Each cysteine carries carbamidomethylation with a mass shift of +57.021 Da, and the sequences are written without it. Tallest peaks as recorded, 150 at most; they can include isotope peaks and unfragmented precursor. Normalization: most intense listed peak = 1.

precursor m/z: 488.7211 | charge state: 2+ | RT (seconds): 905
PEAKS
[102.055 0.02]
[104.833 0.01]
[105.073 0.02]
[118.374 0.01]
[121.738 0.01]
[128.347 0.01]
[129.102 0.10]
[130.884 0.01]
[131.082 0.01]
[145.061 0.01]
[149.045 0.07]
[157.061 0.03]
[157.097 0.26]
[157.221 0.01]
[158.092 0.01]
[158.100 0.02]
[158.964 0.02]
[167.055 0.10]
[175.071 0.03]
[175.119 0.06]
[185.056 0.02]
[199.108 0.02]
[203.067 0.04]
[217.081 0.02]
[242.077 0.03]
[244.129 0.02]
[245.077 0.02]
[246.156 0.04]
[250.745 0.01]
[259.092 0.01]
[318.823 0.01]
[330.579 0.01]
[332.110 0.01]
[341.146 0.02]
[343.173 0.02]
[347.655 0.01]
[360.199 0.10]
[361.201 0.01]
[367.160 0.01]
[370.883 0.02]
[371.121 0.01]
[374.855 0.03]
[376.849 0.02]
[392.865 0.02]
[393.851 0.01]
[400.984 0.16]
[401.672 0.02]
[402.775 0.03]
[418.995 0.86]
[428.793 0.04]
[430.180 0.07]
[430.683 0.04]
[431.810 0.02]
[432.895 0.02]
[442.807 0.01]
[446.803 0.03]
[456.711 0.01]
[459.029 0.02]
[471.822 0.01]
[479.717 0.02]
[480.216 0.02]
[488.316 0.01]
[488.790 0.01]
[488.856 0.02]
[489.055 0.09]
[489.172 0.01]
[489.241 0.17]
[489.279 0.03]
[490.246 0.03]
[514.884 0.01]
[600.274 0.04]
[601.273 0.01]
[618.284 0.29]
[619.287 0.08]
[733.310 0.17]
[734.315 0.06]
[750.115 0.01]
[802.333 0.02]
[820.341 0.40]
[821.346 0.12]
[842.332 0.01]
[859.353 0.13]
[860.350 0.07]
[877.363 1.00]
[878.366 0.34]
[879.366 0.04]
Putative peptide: VGSDEENAR
Conf.: 0.99
Elemental formula: C37H61N13O18 | Theoretical neutral mass: 975.4258 Da | Error: +1.9 ppm | Cleavages seen: 7 of 8 | Observed mass: 975.428 Da | Residues whose order the peaks leave open: none
Peaks accounted for: 877.363 is y8, 820.341 is y7, 878.366 is y8+i, 618.284 is y5, 157.097 is b2, 733.310 is y6, 859.353 is y8-H2O, 821.346 is y7+i, 360.199 is y3, 129.102 is a2, 619.287 is y5+i, 430.180 is y8-H2O^2, 860.350 is y8-H2O+i, 175.119 is y1, 734.315 is y6+i, 246.156 is y2, 600.274 is y5-H2O, 430.683 is y8-H2O^2+i, 879.366 is y8+2i, 203.067 is int. SD, 175.071 is int. SD-CO, 244.129 is b3, 479.717 is p-H2O^2, 343.173 is y3-NH3, 245.077 is int. DE, 102.055 is immonium E, 341.146 is b4-H2O, 217.081 is int. DE-CO, 401.672 is y7-H2O^2, 480.216 is p-H2O^2+i, 158.100 is b2+i, 185.056 is int. SD-H2O, 361.201 is y3+i, 259.092 is int. EE, 601.273 is y5-H2O+i, 367.160 is y6^2, 145.061 is int. GS, 158.092 is y1-NH3, 332.110 is int. SDE

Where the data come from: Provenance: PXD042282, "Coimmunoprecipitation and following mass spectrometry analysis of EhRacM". Sample origin: Entamoeba histolytica HM-1:IMSS. The sample: strain: HM-1:IMSS; material: trophozoites; genotype: empty vector (pEhEx-HA mock); treatment: DSP crosslinking; medium: BIS medium; extract: anti-HA co-immunoprecipitation eluate. Proteins were proteolysed with trypsin. Data were collected on Orbitrap Fusion Lumos.